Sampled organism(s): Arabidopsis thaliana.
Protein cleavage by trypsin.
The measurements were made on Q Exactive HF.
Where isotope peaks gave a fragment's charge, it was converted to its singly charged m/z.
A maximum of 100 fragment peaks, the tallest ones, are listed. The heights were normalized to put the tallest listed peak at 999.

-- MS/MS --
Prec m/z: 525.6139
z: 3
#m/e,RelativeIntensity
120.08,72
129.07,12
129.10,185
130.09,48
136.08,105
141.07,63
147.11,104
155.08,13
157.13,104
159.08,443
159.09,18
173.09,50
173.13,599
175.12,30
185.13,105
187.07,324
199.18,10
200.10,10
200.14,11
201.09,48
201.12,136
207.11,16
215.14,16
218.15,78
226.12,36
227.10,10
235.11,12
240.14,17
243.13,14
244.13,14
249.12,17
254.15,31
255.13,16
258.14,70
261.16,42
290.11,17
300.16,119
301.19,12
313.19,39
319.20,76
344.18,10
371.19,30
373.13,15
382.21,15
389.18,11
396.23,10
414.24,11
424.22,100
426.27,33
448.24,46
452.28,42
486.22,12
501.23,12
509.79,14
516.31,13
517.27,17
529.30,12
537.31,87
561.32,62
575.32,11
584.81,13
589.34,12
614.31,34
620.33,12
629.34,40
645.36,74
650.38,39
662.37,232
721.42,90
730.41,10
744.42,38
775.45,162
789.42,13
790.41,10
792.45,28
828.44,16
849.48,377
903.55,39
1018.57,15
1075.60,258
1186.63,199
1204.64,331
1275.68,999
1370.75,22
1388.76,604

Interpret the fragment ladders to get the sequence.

The neutral mass is 1573.820 Da for the 3+ precursor at m/z 525.6139.

y ladder, read from the C-terminal end, beginning with water plus a proton (19.018):
y1 147.11: +128.09 = K
y2 218.15: +71.04 = A
y3 319.20: +101.05 = T
y4 448.24: +129.04 = E
y5 561.32: +113.08 = L/I
y6 662.37: +101.05 = T
y7 775.45: +113.08 = L/I
y8 903.55: +128.10 = K
y9 1018.57: +115.02 = D
y10 1075.60: +57.03 = G
y11 1204.64: +129.04 = E
y12 1275.68: +71.04 = A
y13 1388.76: +113.08 = L/I
From: last y ion; to: whole peptide (MH+); difference: 186.07 = possibly W, or A + D, or E + G

b series, read from the N-terminus, starting from a proton (1.007):
b? 187.07: +186.06 = possibly W, or A + D, or E + G
b? 300.16: +113.09 = L/I
b? 371.19: +71.03 = A

Combined: [186.06 Da]LAEGDKLTLETAK. These steps give only the mass of each gap. Leu and Ile weigh the same, so both are written L.

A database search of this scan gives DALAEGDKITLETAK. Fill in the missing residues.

The gap of 186.06 is DA, calculated 186.064.
Whole peptide: calculated 1573.820 Da, measured 1573.820.

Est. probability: 99%
Annotation: [(129.10, "y1-H2O"), (130.09, "y1-NH3"), (147.11, "y1"), (155.08, "internal TA-H2O"), (157.13, "internal AL-CO"), (159.08, "a2"), (173.09, "internal TA"), (185.13, "internal AL"), (187.07, "b2"), (200.14, "y2-H2O"), (201.09, "internal AE"), (201.12, "y2-NH3"), (215.14, "internal IT"), (218.15, "y2"), (243.13, "internal LE"), (244.13, "internal DK"), (300.16, "b3"), (301.19, "y3-H2O"), (319.20, "y3"), (344.18, "internal TLE"), (371.19, "b4"), (373.13, "internal AEGD"), (414.24, "internal GDKI"), (448.24, "y4"), (452.28, "y8 2+"), (509.79, "y9 2+"), (529.30, "y10-H2O 2+"), (561.32, "y5"), (629.34, "y12-H2O 2+"), (662.37, "y6"), (730.41, "y14 2+"), (775.45, "y7"), (903.55, "y8"), (1018.57, "y9"), (1075.60, "y10"), (1186.63, "y11-H2O"), (1204.64, "y11"), (1275.68, "y12"), (1370.75, "y13-H2O"), (1388.76, "y13")]